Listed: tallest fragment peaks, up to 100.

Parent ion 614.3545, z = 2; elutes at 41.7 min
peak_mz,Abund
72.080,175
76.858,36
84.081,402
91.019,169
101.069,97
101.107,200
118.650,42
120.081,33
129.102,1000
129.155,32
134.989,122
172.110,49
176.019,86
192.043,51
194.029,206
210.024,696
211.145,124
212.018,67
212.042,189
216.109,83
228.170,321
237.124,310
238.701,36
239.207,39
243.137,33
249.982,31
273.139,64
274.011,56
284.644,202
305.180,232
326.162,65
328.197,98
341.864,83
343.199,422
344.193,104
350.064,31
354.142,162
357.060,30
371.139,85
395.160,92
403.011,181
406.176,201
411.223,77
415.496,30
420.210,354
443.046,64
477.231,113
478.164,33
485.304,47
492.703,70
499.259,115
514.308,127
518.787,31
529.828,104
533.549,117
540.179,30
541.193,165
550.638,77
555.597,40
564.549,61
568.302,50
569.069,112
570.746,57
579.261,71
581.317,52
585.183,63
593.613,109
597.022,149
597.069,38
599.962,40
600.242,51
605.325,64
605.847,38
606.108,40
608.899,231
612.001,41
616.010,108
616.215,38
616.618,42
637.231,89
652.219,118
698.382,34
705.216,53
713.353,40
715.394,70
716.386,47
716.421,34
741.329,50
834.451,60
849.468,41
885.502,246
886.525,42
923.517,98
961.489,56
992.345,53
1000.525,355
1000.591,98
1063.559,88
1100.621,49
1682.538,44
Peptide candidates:
1) KVN(deam)GIPVVDGTK 30%
Measured neutral mass: 1226.694 Da
Ion assignments: Imm-V at 72.080; Imm-K-NH3 at 84.081; a1 at 101.107; y1-H2O at 129.102; b2-NH3 at 211.145; b2 at 228.170; y3 at 305.180; b3 at 343.199; internal PVVD at 411.223; y4 at 420.210; prec-NH3++ at 605.847; y7-NH3 at 698.382; y7 at 715.394; y9 at 885.502; b9 at 923.517; y10 at 1000.525; b11-H2O at 1063.559

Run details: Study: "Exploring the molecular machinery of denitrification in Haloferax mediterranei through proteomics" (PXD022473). The sample was obtained from Haloferax mediterranei ATCC 33500. Sample details: strain: R-4 (ATCC 33500); material: membrane fraction (detergent micelles); genotype: wild type; treatment: anaerobic with 50 mM nitrate (denitrifying); time: 6 days anaerobic incubation; medium: 20% salt water with 0.5% yeast extract; extract: Triton X-100 solubilised membrane proteins; method: reversed-phase peptide LC, positive ESI QTOF, Auto MS/MS. The digesting enzyme was trypsin. The peptide ions were fragmented by CID.